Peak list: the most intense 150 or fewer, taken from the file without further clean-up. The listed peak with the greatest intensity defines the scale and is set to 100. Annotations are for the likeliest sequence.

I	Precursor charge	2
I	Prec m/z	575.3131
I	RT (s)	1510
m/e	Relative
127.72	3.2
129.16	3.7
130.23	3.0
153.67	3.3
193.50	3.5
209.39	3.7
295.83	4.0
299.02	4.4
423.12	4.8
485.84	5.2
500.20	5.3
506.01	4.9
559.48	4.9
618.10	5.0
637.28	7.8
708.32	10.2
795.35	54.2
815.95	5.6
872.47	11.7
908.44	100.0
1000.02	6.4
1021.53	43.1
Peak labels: 637.28: y5+, 708.32: y6+ +A, 795.35: y7+ +S, 908.44: y8+ +I, 1021.53: y9+ +L, 872.47: b8+
Best hit: KLISATEEMK (confident)
PTMs: none | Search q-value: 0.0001 | Species: Staphylococcus aureus | Neutral mass: 1148.612 Da | Order not shown by the fragments: T6-E8, M9-K10

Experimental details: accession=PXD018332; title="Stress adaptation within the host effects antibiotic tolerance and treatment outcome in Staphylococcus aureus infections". The sample originates from Staphylococcus aureus. The proteins underwent trypsin digestion. The mass spectrometer used for acquisition was Q Exactive.